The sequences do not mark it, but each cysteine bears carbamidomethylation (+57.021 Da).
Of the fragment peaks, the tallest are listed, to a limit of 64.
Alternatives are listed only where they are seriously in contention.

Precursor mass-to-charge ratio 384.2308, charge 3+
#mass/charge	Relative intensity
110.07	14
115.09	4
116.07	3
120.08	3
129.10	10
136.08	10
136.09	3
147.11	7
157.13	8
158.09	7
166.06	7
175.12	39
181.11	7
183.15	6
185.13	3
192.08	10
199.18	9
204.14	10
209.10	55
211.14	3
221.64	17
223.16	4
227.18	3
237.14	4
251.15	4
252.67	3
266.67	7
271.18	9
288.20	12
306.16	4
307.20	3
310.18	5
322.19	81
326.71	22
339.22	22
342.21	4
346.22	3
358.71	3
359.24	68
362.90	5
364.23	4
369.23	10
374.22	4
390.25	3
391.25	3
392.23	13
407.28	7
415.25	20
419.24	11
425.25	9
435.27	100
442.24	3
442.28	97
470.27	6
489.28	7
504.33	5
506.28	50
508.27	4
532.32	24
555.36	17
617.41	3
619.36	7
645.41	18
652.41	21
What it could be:
- AHILPLM[Oxidation]ALR (confidence 99%)
Modified residues: oxidation on M7
Precursor error: +1.2 ppm
Share of listed intensity explained: 79%
Bond coverage: 8 of 9
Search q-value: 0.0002
Matched peaks: 435.27: b4 | 442.28: y4-CH4SO | 322.19: b3 | 359.24: y3 | 209.10: b2 | 506.28: y4 | 175.12: y1 | 532.32: b5 | 326.71: y6-CH4SO²⁺ | 652.41: y6-CH4SO | 415.25: y7²⁺ | 645.41: b6 | 555.36: y5-CH4SO | 110.07: Imm-H | 288.20: y2 | 199.18: internal-IL-CO | 271.18: y2-NH3 | 157.13: internal-AL-CO | 181.11: a2 | 158.09: y1-NH3 | 266.67: b5²⁺ | 407.28: a4 | 619.36: y5 | 183.15: internal-LP-CO | 362.90: p-CH4SO³⁺ | 504.33: a5 | 251.15: internal-HI | 364.23: internal-HIL | 342.21: y3-NH3 | 223.16: internal-HI-CO | 617.41: a6 | 358.71: y6²⁺ | 185.13: internal-AL | 211.14: internal-LP | 227.18: internal-IL

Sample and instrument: Digest: trypsin. The fragmentation method was HCD, and the measurements were made on Orbitrap Exploris 480.